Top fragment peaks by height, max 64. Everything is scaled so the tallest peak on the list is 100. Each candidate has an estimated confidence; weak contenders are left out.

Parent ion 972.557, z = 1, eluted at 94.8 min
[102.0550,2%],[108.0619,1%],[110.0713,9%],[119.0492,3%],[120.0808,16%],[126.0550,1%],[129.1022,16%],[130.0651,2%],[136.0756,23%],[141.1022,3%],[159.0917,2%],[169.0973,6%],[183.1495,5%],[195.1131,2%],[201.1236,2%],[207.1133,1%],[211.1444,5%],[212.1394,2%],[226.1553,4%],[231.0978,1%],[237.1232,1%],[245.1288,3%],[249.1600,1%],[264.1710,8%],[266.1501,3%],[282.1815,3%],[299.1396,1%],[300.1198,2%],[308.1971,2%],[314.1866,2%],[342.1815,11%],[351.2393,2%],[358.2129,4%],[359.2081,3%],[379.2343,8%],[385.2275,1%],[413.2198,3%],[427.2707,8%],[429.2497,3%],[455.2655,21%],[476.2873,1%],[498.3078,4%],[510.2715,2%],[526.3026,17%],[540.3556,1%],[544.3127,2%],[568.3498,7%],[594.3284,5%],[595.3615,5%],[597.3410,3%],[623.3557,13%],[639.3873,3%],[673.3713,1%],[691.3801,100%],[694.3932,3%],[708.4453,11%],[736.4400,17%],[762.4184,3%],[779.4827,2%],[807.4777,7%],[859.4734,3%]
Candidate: LPAPPFIAF (confidence 0.99)
Molecular formula: C51H73N9O10
Calculated mass: 971.5480 Da
Matched intensity: 70%
Protein: Sialate O-acetylesterase (SIAE, Q9HAT2)
Taxon: Homo sapiens
Measured neutral mass: 971.550 Da
Peak assignments: 120.08 is immonium F, 141.10 is PA-CO internal, 169.10 is PA internal, 183.15 is a2, 195.11 is PP internal, 211.14 is b2, 237.12 is y2, 245.13 is PF internal, 266.15 is PAP internal, 282.18 is b3, 342.18 is PPF internal, 351.24 is a4, 358.21 is PFI internal, 379.23 is b4, 413.22 is APPF internal, 429.25 is PFIA internal, 455.27 is PPFI internal, 476.29 is b5, 510.27 is PAPPF internal, 526.30 is PPFIA internal, 594.33 is y5, 595.36 is a6, 623.36 is b6, 691.38 is y6, 708.45 is a7, 736.44 is b7, 762.42 is y7, 779.48 is a8, 807.48 is b8, 859.47 is y8

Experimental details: Sample: Homo sapiens. Protease digestion: not performed. Fragmentation by HCD; spectra measured on Q Exactive.